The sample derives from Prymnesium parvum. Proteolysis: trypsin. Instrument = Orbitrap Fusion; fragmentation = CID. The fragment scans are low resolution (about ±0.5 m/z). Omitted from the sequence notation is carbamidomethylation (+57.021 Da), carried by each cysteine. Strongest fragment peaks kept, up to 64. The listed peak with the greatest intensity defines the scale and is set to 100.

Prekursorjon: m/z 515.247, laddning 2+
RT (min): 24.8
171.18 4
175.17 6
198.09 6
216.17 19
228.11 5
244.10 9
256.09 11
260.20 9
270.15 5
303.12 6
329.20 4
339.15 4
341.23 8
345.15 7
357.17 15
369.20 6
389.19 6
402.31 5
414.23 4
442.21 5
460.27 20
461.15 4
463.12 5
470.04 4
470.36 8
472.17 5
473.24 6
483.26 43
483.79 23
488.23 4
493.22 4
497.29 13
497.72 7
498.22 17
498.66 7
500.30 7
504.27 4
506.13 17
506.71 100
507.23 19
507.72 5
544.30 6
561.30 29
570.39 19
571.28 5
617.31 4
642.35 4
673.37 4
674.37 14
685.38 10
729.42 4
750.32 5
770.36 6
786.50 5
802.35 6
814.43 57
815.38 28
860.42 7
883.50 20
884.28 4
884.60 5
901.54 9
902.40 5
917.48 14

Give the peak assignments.
b2-H2O = 198.09, b2 = 216.17, y2 = 260.20, b3 = 345.15, b4-H2O = 442.21, b4 = 460.27, b4+i = 461.15, precursor-H2O^2 = 506.71, y4 = 570.39, y4+i = 571.28, y5 = 685.38, b6 = 770.36, y6 = 814.43, y6+i = 815.38, b7 = 883.50

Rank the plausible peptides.
SKEDM[Oxidation]YLK 99%

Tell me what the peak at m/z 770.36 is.
m/z 770.36 is assigned as b6, that is, the first 6 residues (SKEDMY), charge 1+.

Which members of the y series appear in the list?
y2, y4, y5 and y6.

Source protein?
Photosystem II 12 kDa extrinsic protein (AB1Y20_023184, A0AB34JD60), residues 106 to 113.